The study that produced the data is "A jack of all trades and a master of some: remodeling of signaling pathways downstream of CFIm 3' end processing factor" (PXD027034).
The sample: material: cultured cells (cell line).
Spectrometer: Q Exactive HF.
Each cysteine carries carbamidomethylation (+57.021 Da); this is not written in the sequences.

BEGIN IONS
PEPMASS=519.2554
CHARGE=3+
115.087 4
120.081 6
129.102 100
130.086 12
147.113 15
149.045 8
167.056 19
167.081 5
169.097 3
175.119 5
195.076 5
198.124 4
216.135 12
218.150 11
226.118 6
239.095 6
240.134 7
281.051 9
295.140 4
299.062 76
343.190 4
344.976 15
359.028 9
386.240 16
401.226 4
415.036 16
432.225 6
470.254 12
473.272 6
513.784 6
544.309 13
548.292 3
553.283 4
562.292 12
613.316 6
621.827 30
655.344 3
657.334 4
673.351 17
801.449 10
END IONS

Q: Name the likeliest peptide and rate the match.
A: SKFS[Phospho]PQKEASPAAK [99%]

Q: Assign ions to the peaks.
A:
y1-H2O	129.102
y12-H3PO4++	621.827
y7	673.351
y4	386.240
y1	147.113
y6	544.309
y1-NH3	130.086
b2	216.135
y2	218.150
y8	801.449
int. PAA	240.134
y10++	513.784
F immonium	120.081
b4-H3PO4	432.225
y5	473.272
b2-H2O	198.124
b6-H3PO4	657.334
y8++	401.226
y7-H2O	655.344
y11-H3PO4++	548.292

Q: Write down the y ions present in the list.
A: y1, y2, y4, y5, y6, y7, y8 and y10.